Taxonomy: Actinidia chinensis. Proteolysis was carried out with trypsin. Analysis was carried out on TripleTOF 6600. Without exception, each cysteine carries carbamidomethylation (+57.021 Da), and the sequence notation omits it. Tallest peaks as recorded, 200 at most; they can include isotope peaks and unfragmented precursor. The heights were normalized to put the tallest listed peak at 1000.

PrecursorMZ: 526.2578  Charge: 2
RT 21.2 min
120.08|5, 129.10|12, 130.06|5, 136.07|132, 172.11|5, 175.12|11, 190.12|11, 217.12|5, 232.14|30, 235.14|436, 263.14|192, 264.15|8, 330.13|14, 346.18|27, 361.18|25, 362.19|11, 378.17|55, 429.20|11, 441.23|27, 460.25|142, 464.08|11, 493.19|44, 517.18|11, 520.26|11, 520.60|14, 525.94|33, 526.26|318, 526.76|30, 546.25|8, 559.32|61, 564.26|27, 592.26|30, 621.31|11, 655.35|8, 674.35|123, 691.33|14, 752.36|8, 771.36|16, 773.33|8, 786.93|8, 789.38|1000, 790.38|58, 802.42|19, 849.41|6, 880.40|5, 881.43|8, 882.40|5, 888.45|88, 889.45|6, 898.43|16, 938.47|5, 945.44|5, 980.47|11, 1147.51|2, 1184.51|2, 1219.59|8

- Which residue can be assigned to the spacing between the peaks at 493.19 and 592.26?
  The spacing comes out at 99.07. That corresponds to valine (V), residue mass 99.07.

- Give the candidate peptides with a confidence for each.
  YVDDVVEGR (prob. 99%)

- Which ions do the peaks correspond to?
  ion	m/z
immonium Y	136.07
y1	175.12
y2	232.14
a2	235.14
b2	263.14
int(VDD)	330.13
y3	361.18
b3	378.17
y4	460.25
b4	493.19
precursor^2	526.26
precursor^2 13C	526.76
y5	559.32
b5	592.26
y6	674.35
b6	691.33
y7-H2O	771.36
y7	789.38
y7 13C	790.38
y8	888.45
y8 13C	889.45

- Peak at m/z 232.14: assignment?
  The peak at m/z 232.14 is assigned to y2, which represents the last 2 residues (GR), charge 1+.

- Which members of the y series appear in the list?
  y1, y2, y3, y4, y5, y6, y7 and y8.

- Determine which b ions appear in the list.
  b2, b3, b4, b5 and b6.

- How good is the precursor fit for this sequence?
  The m/z should be 526.2564 in theory, so the error is +2.7 ppm.